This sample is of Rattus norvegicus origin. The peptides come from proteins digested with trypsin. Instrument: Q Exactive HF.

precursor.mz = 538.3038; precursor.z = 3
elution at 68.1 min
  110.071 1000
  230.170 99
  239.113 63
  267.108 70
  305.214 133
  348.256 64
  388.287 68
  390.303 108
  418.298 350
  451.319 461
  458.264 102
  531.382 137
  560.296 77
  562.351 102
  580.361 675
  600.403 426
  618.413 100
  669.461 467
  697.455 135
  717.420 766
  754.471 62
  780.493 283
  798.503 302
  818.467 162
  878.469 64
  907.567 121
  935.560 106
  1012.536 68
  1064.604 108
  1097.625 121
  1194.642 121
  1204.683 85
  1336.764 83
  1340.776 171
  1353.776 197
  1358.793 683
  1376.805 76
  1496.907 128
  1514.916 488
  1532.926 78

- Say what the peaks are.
  451.319 y1 +K(+304.21) | 580.361 y2 +E | 717.420 y3 +H | 818.467 y4 +T | 458.264 y5^2 +P | 418.298 b1 +(+304.21)-L | 531.382 b2 +L | 562.351 y2-H2O | 1097.625 y7-H3PO4 | 600.403 b3-H3PO4 | 697.455 b4-H3PO4 | 798.503 b5-H3PO4 | 878.469 b5-H2O | 935.560 b6-H3PO4 | 1064.604 b7-H3PO4 | 390.303 a1 | 239.113 internal TH | 267.108 internal HE | 110.071 Imm-H | 305.214 intact tag

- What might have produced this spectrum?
    (+304.21)-LLS(+79.97)PTHEK(+304.21) 99%

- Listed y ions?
  y1, y2, y3, y4 and y5.

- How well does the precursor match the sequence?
  Using the theoretical m/z of 538.3034, one obtains an error of +0.8 ppm.